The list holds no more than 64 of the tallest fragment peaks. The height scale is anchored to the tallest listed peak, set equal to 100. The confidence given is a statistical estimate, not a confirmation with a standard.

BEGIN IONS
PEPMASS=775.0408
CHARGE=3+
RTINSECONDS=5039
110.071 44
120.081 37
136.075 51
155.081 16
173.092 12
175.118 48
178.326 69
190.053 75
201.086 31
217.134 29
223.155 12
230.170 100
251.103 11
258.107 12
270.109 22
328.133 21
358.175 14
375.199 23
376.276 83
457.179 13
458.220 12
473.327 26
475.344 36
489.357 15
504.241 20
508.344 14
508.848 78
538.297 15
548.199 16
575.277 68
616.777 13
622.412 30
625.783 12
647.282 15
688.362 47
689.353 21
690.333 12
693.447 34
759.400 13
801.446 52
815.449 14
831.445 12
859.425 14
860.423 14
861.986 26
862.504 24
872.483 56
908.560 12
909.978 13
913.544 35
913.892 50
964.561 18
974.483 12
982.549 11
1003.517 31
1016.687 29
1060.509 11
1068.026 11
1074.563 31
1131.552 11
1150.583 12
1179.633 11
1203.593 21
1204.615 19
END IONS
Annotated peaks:
mz,ion
175.12,y(1)
190.05,b(1)
230.17,whole tag
358.18,y(3)-17
375.20,y(3)
504.24,y(4)
575.28,y(5)
688.36,y(6)
801.45,y(7)
872.48,y(8)
1003.52,y(9)
1074.56,y(10)
1203.59,y(11)
Possible peptides:
1. (ac)-M(ox)DNSGK(tmt)EAEAMALLAEAER 0.99
PTMs: acetylation on the N-terminus, oxidation on M1 and a TMT 6/10/11-plex tag on K6; Formula: C92[13C]4H160N25[15N]O36S2; Mass error: -1.2 ppm; Matched intensity: 33%; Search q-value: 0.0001; Protein: Alpha-soluble NSF attachment protein (NAPA, P54920); Residues: 1-19; Protein's organism: Homo sapiens; Neutral mass: 2322.101 Da

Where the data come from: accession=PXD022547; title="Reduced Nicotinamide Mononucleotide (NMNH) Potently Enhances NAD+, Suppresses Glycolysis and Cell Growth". Source species: Homo sapiens. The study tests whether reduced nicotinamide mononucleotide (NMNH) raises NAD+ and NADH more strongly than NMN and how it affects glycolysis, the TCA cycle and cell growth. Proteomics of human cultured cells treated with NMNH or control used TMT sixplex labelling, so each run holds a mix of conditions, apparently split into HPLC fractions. Sample details: material: cultured cells. Proteolysis: trypsin. Which instrument and fragmentation? Orbitrap Fusion Lumos and HCD.